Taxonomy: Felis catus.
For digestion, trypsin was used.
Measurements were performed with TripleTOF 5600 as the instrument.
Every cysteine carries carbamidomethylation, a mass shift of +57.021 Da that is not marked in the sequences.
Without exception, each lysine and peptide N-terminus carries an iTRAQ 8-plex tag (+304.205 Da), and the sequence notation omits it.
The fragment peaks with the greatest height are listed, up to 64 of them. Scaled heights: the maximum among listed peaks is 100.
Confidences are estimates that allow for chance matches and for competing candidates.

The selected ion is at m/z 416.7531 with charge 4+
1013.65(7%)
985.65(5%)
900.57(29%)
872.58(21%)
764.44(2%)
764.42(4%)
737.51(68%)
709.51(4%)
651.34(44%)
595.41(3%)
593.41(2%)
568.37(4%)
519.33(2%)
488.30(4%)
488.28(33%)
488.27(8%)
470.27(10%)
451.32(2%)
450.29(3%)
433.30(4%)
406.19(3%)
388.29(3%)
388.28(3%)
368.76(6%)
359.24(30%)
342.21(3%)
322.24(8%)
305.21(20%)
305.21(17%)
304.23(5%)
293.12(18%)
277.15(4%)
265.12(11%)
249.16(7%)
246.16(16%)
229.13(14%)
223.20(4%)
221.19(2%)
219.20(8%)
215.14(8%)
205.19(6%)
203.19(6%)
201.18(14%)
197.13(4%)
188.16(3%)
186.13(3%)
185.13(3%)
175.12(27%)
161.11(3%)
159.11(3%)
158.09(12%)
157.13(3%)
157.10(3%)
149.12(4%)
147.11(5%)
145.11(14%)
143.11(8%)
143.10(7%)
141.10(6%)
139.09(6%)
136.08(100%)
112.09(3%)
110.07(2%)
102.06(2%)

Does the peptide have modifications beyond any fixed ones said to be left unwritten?
Nope.

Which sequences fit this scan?
1. KYLYEIAR | 99%

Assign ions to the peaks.
immonium Y (136.08); internal-IA-CO (157.13); y1-NH3 (158.09); y1 (175.12); internal-IA (185.13); y2-NH3 (229.13); y2 (246.16); internal-YL-CO (249.16); internal-YE-CO (265.12); internal-YL (277.15); internal-YE (293.12); whole tag (305.21); y3-NH3 (342.21); y3 (359.24); y4-H2O (470.27); y4 (488.28); y5 (651.34); a1 (709.51); b1 (737.51); y6 (764.44); a2 (872.58); b2 (900.57); a3 (985.65); b3 (1013.65)

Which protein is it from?
Albumin (ALB, P49064), residues 161 to 168 (other genes whose proteins hold it: 2).

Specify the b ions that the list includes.
b1, b2 and b3.

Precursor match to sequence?
Using the theoretical m/z of 416.7552, one obtains an error of -5.1 ppm.